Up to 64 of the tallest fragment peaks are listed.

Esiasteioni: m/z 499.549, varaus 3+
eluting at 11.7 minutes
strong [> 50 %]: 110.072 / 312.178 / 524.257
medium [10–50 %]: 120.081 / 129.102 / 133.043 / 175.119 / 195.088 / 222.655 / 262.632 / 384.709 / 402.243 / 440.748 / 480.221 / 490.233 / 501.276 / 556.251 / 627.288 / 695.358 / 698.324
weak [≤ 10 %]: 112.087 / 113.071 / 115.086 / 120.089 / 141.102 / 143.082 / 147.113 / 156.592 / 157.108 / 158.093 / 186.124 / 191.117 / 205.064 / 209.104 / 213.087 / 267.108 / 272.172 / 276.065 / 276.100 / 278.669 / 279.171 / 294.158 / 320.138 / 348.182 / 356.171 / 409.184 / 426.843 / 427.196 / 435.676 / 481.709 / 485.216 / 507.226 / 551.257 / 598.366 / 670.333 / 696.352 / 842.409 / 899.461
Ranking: {"FAHEAAAC(cam)DPDHR": "99%"}
Modified residues: carbamidomethylation on C8
Chemical formula: C62H89N21O21S
Calculated mass: 1495.6263 Da
Share of listed intensity explained: 68%
Cleavages seen: 8 of 12
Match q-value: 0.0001
Source protein: Translocation protein TolB (FRAAL5628, Q0RE51)
Location: 167-179
Taxon: Frankia alni
Neutral mass: 1495.625 Da
Residues whose order the peaks leave open: F1-H3, C8-D9, P10-D11
Fragment ions: imm. H (110.072); imm. R-NH3 (112.087); internal AA-CO (115.086); imm. F (120.081); imm. C(cam) (133.043); internal AA (143.082); y(2)++ (156.592); y(1)-H2O (157.108); y(1)-NH3 (158.093); y(1) (175.119); a(2) (191.117); internal AH (209.104); internal DP (213.087); y(4)++ (262.632); internal HE (267.108); internal C(cam)D (276.065); y(2) (312.178); b(3) (356.171); internal AHEA (409.184); y(7)++ (435.676); b(4) (485.216); y(4)-NH3 (507.226); y(4) (524.257); b(5) (556.251); b(6) (627.288); a(7) (670.333); b(7) (698.324)

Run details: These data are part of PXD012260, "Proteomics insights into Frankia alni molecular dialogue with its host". The biological source of the sample is Frankia alni ACN14a. Experimental condition: strain: ACN14a. Proteolysis was carried out with trypsin. The data come from Q Exactive.